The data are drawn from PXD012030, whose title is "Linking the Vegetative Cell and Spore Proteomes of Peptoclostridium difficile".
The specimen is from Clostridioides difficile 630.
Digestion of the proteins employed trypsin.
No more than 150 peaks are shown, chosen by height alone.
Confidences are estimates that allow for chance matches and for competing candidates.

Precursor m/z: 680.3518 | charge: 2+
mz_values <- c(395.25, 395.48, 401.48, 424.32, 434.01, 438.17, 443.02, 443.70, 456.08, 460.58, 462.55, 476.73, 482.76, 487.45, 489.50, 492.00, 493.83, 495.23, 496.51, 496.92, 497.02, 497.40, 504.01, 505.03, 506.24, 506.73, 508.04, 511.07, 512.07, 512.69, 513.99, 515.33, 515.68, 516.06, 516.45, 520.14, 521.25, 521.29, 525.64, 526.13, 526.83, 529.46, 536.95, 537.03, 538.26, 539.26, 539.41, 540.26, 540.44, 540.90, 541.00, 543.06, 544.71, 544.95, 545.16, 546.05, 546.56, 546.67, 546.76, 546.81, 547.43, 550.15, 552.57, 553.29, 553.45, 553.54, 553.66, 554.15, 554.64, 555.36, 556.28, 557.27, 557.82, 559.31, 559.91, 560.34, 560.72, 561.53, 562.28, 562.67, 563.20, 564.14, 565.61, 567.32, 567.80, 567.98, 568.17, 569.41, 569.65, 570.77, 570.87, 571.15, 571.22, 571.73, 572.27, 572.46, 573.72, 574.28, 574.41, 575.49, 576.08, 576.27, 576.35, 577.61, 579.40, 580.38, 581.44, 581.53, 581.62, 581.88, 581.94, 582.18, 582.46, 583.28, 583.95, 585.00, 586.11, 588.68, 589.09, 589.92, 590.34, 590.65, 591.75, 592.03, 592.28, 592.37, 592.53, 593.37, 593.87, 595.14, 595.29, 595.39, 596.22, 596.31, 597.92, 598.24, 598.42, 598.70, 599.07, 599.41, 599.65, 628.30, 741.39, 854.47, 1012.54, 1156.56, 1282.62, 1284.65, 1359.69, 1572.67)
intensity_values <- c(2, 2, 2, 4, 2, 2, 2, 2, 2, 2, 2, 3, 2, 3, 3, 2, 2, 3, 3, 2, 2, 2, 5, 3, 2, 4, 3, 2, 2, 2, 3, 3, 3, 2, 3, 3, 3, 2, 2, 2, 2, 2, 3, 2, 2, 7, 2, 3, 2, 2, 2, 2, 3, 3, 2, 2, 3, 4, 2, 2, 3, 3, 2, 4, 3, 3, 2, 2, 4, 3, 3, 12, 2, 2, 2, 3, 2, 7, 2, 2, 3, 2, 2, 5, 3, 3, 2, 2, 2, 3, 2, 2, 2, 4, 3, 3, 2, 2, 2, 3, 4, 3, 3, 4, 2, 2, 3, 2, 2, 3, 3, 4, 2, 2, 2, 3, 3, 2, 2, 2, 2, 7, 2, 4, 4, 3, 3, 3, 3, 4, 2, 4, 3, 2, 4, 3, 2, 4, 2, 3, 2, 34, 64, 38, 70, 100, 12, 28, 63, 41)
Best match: AFEGTLLAHTDGK
Est. probability: 0.98
Also possible: none
PTMs: none
Chemical formula: C60H94N16O20
Share of listed intensity explained: 47%
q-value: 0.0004
Source protein: Glucose-6-phosphate isomerase (pgi, Q180C9)
Protein positions: 365-377
Protein's organism: Clostridioides difficile
Neutral mass: 1358.689 Da
Fragment ions:
ion	m/z
y(5)+	557.27
y(6)+	628.30
y(7)+	741.39
y(8)+	854.47
y(10)+	1012.54
b(11)+	1156.56
y(5)-H2O+	539.26
y(11)-H2O++	562.28
precursor+	1359.69
y(5)-H2O+ 13C	540.26